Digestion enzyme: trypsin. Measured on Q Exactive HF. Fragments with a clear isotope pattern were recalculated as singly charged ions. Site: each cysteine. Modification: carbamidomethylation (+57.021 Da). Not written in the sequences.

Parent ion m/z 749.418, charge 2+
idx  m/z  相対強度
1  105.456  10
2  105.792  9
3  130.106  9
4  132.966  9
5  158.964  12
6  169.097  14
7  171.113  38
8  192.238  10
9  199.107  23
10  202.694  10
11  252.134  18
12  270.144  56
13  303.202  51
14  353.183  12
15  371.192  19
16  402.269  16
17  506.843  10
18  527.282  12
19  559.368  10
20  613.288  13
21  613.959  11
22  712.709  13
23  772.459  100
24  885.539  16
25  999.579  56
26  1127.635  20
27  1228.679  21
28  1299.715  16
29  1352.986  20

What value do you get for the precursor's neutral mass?
1496.821 Da, the result of (m/z minus 1.00728) times 2.

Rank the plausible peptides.
TPATQNIGLEAVGVK
Posterior probability: 99%

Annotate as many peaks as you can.
* 772.459 = y8
* 999.579 = y10
* 270.144 = b3
* 303.202 = y3
* 171.113 = a2
* 199.107 = b2
* 1228.679 = y12
* 1127.635 = y11
* 371.192 = b4
* 252.134 = b3-H2O
* 402.269 = y4
* 885.539 = y9
* 1299.715 = y13
* 169.097 = internal PA
* 613.288 = b6
* 353.183 = b4-H2O

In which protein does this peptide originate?
Multifunctional fusion protein (VDGE_07524, A0A444RKS8), residues 744 to 758 (not unique: other genes encoding it, 1).

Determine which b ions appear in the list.
b2, b3, b4 and b6.

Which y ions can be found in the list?
y3, y4, y8, y9, y10, y11, y12 and y13.

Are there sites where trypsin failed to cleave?
No missed sites.